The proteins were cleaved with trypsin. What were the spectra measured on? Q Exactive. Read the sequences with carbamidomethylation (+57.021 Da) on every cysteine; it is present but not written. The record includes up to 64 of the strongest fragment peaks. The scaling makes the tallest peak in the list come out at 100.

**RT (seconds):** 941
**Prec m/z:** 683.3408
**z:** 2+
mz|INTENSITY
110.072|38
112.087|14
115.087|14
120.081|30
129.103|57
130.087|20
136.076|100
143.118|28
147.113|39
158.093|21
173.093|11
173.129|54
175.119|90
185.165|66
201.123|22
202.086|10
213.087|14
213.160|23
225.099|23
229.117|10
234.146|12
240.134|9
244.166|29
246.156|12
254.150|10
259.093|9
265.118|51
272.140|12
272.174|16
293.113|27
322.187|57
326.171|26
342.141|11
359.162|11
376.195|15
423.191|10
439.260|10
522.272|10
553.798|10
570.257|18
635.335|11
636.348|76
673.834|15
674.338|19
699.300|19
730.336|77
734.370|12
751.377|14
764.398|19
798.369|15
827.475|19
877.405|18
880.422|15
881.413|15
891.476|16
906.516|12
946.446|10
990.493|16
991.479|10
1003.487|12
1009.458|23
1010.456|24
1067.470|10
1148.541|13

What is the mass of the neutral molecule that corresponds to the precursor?
It is 1364.667 Da, since (m/z − 1.00728) × 2 gives that value.

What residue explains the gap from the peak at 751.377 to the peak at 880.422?
The gap equals 129.045 and corresponds to glutamate (E), which has a residue mass of 129.043.

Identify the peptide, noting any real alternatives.
SLREEDFISNR
Estimated confidence: 99%
Lower-ranked matches: -

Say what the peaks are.
y1 175.119 | b6 730.336 | y5 636.348 | a2 173.129 | Imm-F 120.081 | y8 M+1 1010.456 | y8 1009.458 | b2 201.123 | y1-NH3 158.093 | p-H2O²⁺ 674.338 | b7 877.405 | b8 990.493 | y3 376.195 | y7 880.422 | y6 751.377 | Imm-R-NH3 112.087 | y9-NH3 1148.541 | y2-NH3 272.140

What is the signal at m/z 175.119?
m/z 175.119 corresponds to y1, i.e. the last residue (R), charge 1+.

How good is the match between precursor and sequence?
The mass error is -1.0 ppm, as the calculated m/z is 683.3415.

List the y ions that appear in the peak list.
y1, y3, y5, y6, y7 and y8.